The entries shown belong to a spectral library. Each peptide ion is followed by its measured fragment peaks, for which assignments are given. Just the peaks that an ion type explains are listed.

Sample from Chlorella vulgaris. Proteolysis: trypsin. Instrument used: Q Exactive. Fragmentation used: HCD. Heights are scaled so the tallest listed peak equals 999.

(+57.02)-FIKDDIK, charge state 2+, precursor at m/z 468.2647
	mz 120.081 intensity 282 imm(F)
	mz 129.102 intensity 636 y1-H2O
	mz 130.086 intensity 319 y1-NH3
	mz 147.113 intensity 590 y1
	mz 177.102 intensity 999 a1
	mz 201.123 intensity 158 int DI-CO
	mz 229.118 intensity 207 int DI
	mz 242.186 intensity 62 y2-H2O
	mz 244.129 intensity 46 int KD
	mz 260.196 intensity 423 y2
	mz 290.186 intensity 570 a2
	mz 318.181 intensity 53 b2
	mz 359.156 intensity 215 int KDD
	mz 375.225 intensity 71 y3
	mz 472.241 intensity 139 y4-H2O
	mz 490.250 intensity 74 y4
	mz 561.303 intensity 36 b4
	mz 618.345 intensity 271 y5
	mz 676.331 intensity 194 b5
	mz 731.428 intensity 115 y6
Posterior probability: 85%